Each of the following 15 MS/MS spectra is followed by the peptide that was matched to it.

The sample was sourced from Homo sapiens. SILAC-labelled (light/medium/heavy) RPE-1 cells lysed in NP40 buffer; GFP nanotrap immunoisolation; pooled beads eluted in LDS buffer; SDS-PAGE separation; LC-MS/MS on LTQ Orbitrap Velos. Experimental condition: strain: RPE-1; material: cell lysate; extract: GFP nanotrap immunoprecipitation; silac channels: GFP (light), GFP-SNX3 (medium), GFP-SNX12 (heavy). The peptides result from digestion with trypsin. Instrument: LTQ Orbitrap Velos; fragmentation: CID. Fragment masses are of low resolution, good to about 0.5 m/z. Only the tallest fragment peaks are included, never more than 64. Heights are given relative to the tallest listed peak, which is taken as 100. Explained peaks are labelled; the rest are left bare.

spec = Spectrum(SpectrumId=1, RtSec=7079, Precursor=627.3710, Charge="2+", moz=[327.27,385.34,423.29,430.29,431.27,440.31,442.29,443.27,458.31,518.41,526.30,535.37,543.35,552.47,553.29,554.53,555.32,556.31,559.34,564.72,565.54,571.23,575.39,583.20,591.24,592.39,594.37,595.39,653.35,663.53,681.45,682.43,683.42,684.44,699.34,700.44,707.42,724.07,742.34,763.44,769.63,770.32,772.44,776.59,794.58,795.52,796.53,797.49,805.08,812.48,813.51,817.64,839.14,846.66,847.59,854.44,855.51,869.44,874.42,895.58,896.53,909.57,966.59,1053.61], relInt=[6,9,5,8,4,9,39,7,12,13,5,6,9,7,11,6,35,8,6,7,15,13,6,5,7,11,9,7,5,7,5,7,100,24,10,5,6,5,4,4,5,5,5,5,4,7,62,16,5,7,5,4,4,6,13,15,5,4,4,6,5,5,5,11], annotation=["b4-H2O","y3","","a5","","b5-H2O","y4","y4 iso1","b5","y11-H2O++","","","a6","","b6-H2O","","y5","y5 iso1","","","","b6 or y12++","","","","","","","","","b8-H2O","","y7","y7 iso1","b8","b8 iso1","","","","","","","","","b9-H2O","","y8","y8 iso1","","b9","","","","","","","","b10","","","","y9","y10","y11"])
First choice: LSSGILGAIGFGR[Label:13C(6)]
Confidence: almost certain, 99%
Could also be: none close
Mods: a heavy SILAC label on R13; Precursor mass error: +3.1 ppm; Bond coverage: 8 of 12

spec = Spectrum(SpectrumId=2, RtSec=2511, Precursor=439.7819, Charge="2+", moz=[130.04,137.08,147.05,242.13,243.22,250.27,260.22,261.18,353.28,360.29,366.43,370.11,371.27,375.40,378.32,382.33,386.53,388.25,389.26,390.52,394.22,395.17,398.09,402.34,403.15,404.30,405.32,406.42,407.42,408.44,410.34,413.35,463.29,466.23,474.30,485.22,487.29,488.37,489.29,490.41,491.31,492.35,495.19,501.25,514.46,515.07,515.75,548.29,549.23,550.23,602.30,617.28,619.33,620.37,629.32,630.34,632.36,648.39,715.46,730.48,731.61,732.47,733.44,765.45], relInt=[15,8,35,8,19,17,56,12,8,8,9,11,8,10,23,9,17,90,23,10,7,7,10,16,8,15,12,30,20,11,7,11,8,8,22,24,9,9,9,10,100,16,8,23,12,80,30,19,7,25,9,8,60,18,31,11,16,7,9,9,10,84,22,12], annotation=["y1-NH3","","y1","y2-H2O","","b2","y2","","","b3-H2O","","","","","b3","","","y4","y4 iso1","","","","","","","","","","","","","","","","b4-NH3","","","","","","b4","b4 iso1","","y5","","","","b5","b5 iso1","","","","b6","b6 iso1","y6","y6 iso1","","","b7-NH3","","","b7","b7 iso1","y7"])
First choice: LK[Label:13C(6)15N(2)]QIGALQ
Confidence: almost certain, 99%
Could also be: none close
Mods: a heavy SILAC label on K2; Precursor mass error: +1.8 ppm; Bond coverage: 7 of 7

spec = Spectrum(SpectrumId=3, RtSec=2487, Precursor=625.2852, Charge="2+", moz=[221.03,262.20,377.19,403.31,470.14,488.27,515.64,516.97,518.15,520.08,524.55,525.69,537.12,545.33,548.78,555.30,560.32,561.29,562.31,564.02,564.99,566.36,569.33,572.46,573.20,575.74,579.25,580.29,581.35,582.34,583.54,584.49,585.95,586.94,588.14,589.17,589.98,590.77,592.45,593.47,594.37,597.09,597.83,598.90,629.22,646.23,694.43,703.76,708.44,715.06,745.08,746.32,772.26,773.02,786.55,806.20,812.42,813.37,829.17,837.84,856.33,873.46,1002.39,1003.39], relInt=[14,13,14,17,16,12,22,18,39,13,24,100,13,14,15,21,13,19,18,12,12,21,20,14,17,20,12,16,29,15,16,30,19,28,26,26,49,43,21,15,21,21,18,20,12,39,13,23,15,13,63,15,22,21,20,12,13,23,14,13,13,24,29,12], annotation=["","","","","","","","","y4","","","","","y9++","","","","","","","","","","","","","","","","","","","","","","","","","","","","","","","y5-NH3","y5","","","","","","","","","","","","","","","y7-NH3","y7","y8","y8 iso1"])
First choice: C[Carbamidomethyl]SEQVQDFTK[Label:13C(6)15N(2)]
Confidence: almost certain, 99%
Could also be: none close
Mods: carbamidomethylation on C1 and a heavy SILAC label on K10; Precursor mass error: +1.8 ppm; Bond coverage: 5 of 9

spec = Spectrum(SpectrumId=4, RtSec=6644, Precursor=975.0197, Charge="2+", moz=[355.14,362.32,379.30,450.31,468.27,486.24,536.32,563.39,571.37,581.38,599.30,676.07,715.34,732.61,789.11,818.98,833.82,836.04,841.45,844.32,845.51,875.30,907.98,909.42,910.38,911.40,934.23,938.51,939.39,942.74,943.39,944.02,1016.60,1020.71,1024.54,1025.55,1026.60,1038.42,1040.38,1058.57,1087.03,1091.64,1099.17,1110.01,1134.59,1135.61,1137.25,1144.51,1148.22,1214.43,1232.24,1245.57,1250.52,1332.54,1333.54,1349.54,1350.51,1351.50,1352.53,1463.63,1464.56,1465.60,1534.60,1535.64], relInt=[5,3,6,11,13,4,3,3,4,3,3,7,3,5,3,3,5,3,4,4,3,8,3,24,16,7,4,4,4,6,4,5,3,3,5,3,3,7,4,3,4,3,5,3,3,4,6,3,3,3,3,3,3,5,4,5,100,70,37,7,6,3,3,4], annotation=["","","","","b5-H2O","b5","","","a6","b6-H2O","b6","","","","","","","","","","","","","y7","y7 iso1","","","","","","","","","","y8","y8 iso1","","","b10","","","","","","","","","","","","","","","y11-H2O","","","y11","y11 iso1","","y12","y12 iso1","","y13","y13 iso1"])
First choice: SILTAIPNDDPYFHITK[Label:2H(4)]
Confidence: highly likely, 85%
Could also be: none close
Mods: a SILAC label on K17; Precursor mass error: +0.2 ppm; Bond coverage: 5 of 16

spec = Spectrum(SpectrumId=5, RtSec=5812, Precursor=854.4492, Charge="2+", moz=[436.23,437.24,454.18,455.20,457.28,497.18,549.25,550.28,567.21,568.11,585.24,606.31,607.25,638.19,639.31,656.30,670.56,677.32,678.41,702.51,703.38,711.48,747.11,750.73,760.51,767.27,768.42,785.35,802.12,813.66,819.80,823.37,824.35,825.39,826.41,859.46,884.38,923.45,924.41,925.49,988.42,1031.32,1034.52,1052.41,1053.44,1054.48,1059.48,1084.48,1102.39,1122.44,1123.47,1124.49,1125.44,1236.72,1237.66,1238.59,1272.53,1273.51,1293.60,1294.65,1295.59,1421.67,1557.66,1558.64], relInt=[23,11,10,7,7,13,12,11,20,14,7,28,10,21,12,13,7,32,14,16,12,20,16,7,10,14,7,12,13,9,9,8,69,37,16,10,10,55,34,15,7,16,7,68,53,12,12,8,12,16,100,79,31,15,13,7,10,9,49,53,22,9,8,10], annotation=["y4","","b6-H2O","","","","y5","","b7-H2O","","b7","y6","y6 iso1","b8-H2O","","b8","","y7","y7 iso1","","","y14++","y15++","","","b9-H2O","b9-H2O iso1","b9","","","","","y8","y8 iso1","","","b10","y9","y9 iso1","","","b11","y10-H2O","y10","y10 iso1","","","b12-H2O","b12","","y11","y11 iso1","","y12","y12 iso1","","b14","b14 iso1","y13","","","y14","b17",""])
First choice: SGAAQGLAEVM[Oxidation]AGLGVEK[Label:2H(4)]
Confidence: almost certain, 99%
Could also be: none close
Mods: oxidation on M11 and a SILAC label on K18; Precursor mass error: +1.6 ppm; Bond coverage: 13 of 17

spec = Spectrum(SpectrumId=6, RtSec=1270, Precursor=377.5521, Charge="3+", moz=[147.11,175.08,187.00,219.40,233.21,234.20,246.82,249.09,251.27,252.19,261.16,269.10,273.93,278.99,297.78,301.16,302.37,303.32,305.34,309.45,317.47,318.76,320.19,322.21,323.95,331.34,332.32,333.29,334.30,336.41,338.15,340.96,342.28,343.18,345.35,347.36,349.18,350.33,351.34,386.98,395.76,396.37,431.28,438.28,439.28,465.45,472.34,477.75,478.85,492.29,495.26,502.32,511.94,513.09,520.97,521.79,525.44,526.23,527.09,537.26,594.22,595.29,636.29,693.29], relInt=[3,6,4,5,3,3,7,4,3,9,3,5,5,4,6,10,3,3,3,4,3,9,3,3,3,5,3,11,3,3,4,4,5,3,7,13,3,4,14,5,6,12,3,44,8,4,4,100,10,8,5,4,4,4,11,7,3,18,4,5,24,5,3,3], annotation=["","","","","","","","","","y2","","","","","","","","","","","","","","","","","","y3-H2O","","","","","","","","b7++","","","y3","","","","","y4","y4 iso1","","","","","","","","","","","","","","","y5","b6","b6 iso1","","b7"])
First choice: VK[Label:13C(6)15N(2)]GDADVSVPK[Label:13C(6)15N(2)]
Confidence: almost certain, 98%
Could also be: none close
Mods: a heavy SILAC label on K2 and a heavy SILAC label on K11; Precursor mass error: +2.7 ppm; Bond coverage: 4 of 10

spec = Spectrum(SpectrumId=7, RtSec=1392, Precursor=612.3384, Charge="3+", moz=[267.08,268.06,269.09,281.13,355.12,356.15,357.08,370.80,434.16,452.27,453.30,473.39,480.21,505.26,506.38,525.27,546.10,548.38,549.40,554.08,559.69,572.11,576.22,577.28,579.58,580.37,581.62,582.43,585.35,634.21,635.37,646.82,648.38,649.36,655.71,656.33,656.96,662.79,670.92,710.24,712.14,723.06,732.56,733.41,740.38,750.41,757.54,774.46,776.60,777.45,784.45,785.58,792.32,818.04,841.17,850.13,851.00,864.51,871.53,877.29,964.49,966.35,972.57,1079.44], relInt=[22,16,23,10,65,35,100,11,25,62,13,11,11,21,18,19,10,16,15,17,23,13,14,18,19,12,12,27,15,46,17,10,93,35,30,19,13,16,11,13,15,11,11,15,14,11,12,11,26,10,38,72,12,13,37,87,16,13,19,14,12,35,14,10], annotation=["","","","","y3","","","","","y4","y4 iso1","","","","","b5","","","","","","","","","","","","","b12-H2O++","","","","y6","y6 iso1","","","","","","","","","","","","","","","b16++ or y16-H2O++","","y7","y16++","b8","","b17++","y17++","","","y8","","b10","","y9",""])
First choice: K[Label:13C(6)15N(2)]EGSDGPLATSK[Label:13C(6)15N(2)]PVPAEK[Label:13C(6)15N(2)]
Confidence: almost certain, 99%
Could also be: none close
Mods: a heavy SILAC label on K1, a heavy SILAC label on K12 and a heavy SILAC label on K18; Precursor mass error: +1.9 ppm; Bond coverage: 11 of 17

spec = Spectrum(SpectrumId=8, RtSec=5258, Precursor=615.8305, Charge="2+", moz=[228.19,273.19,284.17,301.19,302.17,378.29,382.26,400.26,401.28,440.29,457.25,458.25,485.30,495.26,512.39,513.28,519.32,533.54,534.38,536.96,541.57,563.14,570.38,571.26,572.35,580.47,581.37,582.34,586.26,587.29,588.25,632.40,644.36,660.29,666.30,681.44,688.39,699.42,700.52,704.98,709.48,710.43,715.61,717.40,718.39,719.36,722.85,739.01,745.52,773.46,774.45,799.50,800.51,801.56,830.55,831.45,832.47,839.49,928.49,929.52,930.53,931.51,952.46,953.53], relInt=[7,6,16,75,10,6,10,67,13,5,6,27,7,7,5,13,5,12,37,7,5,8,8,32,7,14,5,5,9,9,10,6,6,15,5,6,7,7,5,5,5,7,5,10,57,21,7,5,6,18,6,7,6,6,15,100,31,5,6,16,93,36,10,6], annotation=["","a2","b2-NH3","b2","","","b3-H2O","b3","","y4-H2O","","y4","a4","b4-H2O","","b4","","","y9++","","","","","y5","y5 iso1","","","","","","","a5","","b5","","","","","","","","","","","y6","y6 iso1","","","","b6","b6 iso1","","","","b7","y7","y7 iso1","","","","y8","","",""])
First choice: YHVLFLGTDR[Label:13C(6)15N(4)]
Confidence: almost certain, 99%
Could also be: none close
Mods: a heavy SILAC label on R10; Precursor mass error: +2.6 ppm; Bond coverage: 7 of 9

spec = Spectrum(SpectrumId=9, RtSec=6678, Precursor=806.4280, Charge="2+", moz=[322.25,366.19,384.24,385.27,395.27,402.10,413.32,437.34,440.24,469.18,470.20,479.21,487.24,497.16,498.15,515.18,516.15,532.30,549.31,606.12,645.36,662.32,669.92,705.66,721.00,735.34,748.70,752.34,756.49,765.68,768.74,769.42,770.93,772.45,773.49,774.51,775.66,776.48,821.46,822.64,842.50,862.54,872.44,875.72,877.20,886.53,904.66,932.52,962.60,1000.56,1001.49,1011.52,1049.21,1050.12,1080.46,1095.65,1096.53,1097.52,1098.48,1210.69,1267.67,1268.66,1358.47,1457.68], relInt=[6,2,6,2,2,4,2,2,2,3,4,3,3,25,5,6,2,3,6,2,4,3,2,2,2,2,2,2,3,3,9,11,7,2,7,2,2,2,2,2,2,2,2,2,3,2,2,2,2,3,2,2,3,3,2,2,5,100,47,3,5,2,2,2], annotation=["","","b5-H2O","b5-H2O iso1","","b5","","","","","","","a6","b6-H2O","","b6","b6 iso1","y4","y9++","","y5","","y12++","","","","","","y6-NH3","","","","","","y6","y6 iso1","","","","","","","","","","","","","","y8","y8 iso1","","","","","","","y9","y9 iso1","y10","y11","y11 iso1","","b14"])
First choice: DGTAGIPNLQLYDVK[Label:13C(6)15N(2)]
Confidence: almost certain, 99%
Could also be: none close
Mods: a heavy SILAC label on K15; Precursor mass error: +1.2 ppm; Bond coverage: 9 of 14

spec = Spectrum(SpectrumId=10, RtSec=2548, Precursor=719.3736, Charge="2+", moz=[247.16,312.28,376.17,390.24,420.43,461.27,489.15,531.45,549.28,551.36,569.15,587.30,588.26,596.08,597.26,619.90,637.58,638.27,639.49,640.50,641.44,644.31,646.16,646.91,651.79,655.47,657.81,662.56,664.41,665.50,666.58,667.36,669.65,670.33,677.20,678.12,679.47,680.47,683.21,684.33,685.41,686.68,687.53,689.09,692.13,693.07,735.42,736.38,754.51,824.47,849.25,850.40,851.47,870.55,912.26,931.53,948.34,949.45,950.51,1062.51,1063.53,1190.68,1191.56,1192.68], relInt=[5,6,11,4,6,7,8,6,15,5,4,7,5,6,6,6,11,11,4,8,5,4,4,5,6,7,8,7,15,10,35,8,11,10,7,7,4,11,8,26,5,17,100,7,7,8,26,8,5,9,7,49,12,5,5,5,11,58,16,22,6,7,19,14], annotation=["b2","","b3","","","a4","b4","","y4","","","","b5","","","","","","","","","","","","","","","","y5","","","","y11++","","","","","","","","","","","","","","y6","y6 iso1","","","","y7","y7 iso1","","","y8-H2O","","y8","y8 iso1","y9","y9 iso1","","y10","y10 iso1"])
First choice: VM[Oxidation]EIVDADEK[Label:13C(6)15N(2)]VR[Label:13C(6)15N(4)]
Confidence: almost certain, 99%
Could also be: none close
Mods: oxidation on M2, a heavy SILAC label on K10 and a heavy SILAC label on R12; Precursor mass error: +1.8 ppm; Bond coverage: 8 of 11

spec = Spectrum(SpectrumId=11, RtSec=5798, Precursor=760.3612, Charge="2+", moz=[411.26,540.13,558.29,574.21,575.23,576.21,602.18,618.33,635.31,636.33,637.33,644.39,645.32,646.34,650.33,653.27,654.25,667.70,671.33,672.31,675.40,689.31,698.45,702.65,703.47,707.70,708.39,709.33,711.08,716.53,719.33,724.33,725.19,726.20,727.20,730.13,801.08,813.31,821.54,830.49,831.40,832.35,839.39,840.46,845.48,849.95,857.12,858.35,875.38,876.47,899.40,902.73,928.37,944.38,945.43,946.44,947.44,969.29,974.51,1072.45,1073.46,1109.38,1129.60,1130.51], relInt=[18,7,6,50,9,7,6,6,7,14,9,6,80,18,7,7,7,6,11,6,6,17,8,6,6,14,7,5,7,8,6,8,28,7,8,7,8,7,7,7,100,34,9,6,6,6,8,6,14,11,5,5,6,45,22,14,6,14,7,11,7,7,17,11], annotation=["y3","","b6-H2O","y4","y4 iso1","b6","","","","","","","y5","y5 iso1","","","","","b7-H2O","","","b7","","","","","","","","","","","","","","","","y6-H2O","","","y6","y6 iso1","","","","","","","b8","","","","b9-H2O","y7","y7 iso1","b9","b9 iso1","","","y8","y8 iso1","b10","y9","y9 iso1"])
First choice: DSSTGQLWAYTER[Label:13C(6)]
Confidence: almost certain, 99%
Could also be: none close
Mods: a heavy SILAC label on R13; Precursor mass error: +2.1 ppm; Bond coverage: 7 of 12

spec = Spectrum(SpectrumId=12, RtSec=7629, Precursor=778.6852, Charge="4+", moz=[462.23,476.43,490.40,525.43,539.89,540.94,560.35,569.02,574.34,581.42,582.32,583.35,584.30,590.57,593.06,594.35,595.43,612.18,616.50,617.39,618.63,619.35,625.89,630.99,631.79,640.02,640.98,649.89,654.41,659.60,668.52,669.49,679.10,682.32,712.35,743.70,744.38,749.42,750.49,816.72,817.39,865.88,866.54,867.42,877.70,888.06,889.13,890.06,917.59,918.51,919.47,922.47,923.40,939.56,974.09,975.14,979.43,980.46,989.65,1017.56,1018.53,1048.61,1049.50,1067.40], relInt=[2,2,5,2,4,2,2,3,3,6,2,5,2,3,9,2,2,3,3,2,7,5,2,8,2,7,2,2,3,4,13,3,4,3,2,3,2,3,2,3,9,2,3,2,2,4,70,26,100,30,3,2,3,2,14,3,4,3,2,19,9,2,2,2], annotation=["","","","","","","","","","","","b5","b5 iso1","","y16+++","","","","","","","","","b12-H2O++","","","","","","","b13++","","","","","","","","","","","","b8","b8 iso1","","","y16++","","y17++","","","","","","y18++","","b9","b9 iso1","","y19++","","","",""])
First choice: AR[Label:13C(6)15N(4)]VVFGPELVSLGPEEQFTVLSLSAGR[Label:13C(6)15N(4)]PK[Label:13C(6)15N(2)]
Confidence: highly likely, 90%
Could also be: none close
Mods: a heavy SILAC label on R2, a heavy SILAC label on R27 and a heavy SILAC label on K29; Precursor mass error: -0.2 ppm; Bond coverage: 7 of 28

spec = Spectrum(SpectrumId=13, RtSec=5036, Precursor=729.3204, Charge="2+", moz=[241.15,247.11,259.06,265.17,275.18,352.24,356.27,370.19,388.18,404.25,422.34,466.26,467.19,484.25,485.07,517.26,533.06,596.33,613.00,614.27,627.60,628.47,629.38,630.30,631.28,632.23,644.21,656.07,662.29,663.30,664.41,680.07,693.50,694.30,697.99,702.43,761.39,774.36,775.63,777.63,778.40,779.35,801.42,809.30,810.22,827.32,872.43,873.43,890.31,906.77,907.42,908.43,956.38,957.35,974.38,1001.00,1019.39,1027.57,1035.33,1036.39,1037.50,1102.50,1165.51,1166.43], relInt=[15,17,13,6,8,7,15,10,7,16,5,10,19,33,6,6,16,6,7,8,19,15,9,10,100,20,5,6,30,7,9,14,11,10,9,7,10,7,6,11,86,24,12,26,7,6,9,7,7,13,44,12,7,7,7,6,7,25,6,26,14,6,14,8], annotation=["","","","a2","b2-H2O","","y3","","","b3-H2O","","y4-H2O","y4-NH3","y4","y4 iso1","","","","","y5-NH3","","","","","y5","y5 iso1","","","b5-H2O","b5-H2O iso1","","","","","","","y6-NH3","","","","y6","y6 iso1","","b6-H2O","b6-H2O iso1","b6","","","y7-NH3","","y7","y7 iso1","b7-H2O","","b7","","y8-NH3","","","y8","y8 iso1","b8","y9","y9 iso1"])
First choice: EYEEEFFQNSK[Label:13C(6)15N(2)]
Confidence: almost certain, 99%
Could also be: none close
Mods: a heavy SILAC label on K11; Precursor mass error: +1.7 ppm; Bond coverage: 7 of 10

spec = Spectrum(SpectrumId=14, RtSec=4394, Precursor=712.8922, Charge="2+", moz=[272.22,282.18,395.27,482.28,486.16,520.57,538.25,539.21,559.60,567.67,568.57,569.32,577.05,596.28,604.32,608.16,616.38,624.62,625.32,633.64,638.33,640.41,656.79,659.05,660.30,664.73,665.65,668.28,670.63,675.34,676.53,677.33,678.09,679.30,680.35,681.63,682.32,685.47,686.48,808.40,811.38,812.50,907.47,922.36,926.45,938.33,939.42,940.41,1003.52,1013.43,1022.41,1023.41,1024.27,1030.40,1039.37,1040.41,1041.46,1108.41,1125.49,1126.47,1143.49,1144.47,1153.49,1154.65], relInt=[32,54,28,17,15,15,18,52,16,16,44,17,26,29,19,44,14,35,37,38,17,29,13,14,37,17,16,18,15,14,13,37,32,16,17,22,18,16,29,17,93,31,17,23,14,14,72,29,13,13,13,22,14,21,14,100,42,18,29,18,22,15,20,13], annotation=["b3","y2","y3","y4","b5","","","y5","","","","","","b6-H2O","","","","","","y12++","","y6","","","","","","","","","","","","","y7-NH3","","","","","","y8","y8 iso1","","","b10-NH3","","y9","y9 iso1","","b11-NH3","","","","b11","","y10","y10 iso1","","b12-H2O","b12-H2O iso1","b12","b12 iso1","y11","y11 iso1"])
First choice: SALLTQNGTGSLPR[Label:13C(6)15N(4)]
Confidence: almost certain, 99%
Could also be: none close
Mods: a heavy SILAC label on R14; Precursor mass error: +2.8 ppm; Bond coverage: 10 of 13

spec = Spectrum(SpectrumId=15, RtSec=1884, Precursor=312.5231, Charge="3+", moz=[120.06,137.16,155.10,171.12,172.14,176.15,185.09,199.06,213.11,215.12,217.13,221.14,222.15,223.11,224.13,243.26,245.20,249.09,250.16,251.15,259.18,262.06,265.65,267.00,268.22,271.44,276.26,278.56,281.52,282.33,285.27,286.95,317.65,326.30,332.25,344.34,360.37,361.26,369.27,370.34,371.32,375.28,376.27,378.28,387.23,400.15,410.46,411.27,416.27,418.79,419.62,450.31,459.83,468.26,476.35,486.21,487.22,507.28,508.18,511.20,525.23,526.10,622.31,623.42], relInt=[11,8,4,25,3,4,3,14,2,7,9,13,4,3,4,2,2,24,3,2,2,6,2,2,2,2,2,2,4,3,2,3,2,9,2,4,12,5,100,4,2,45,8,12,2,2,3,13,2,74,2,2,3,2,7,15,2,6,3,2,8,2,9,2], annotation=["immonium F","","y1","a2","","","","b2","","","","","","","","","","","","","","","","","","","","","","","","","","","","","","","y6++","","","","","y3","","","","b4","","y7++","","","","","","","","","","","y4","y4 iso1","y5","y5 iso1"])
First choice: VVDPFSK[Label:13C(6)15N(2)]K[Label:13C(6)15N(2)]
Confidence: almost certain, 99%
Could also be: none close
Mods: a heavy SILAC label on K7 and a heavy SILAC label on K8; Precursor mass error: +1.7 ppm; Bond coverage: 6 of 7